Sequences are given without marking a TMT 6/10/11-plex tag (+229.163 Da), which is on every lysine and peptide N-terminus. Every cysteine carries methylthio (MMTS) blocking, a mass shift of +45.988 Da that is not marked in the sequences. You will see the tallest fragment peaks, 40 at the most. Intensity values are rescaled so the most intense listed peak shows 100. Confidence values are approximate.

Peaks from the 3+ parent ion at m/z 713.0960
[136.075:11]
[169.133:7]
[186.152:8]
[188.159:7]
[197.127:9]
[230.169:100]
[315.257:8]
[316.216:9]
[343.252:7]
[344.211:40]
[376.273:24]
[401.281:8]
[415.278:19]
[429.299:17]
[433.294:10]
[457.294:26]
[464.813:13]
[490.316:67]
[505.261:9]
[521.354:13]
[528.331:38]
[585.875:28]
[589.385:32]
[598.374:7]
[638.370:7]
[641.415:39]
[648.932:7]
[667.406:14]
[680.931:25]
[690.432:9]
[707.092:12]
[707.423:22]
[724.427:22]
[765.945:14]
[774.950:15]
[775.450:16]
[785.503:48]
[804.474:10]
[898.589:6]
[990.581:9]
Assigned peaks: y1 376.273 | y2 433.294 | y3 490.316 | y4 589.385 | y5 690.432 | y6 804.474 | b1 343.252 | b3++ 415.278 | b4++ 464.813 | b5++ 521.354 | b6++ 585.875 | b7++ 667.406 | b8++ 724.427 | b9++ 774.950 | b9-H2O++ 765.945 | a1 315.257 | parent-H2O+++ 707.092 | parent-NH3+++ 707.423 | internal VLEY 505.261 | imm(Y) 136.075 | whole tag 230.169 | b9++ M+1 775.450
Call: IKEVLEYNTVGGK, confident
Molecular formula: C89[13C]12H168N19[15N]3O27 | Calculated monoisotopic mass: 2136.2763 Da | Mass error: -4.7 ppm | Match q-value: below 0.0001 | Observed mass: 2136.266 Da

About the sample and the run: Species in the dataset: Mus musculus and Rattus norvegicus. Proteolysis: trypsin. Note that the instrument was Q Exactive HF.